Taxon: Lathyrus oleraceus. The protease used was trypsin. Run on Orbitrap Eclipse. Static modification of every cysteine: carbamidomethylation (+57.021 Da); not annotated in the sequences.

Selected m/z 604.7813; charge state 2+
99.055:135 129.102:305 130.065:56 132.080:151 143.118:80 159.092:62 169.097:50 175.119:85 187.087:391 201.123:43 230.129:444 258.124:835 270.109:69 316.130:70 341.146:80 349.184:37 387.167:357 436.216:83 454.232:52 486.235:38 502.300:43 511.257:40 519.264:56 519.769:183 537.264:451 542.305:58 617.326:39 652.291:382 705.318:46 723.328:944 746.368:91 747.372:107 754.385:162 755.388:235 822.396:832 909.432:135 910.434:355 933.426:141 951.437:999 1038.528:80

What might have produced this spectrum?
AWEVADTSSSR [0.99]

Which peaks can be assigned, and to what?
mz,ion
159.09,W immonium
175.12,y1
230.13,a2
258.12,b2
316.13,int WE
349.18,y3
387.17,b3
436.22,y4
486.24,b4
537.26,y5
652.29,y6
705.32,y7-H2O
723.33,y7
822.40,y8
933.43,y9-H2O
951.44,y9
Likely interfering peptide: GIKYEDEVVR, charge 2, m/z 604.32; its peaks: y4 502.30, y5 617.33, y6 746.37, y7 909.43